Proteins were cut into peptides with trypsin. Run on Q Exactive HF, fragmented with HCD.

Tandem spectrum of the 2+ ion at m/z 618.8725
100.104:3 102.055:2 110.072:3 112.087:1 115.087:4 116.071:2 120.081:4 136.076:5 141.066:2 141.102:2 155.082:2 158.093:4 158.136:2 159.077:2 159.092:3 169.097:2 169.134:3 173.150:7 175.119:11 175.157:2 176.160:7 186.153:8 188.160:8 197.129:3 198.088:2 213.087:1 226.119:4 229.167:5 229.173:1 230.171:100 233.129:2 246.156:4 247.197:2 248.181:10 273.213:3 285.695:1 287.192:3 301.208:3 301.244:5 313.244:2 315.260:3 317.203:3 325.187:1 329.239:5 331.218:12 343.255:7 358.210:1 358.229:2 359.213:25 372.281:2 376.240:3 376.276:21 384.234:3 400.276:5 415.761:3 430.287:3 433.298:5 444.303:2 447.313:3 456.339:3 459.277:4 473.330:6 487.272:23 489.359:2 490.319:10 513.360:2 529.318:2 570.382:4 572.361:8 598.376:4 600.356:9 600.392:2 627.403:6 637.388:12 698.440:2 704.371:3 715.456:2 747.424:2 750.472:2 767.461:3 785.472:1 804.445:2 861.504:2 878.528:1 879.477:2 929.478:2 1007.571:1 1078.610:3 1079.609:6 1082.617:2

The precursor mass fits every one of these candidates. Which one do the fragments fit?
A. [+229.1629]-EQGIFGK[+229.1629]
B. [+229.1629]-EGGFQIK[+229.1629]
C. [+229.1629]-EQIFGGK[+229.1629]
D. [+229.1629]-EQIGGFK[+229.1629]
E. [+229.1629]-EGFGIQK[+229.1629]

The answer is C.

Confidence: 0.98
Peak labels: 102.055 -> immonium E, 120.081 -> immonium F, 230.171 -> tag ion, 331.218 -> a1, 359.213 -> b1, 376.276 -> y1, 433.298 -> y2, 459.277 -> a2, 487.272 -> b2, 490.319 -> y3, 572.361 -> a3, 600.356 -> b3, 637.388 -> y4, 747.424 -> b4, 750.472 -> y5, 804.445 -> b5, 861.504 -> y6-NH3, 878.528 -> y6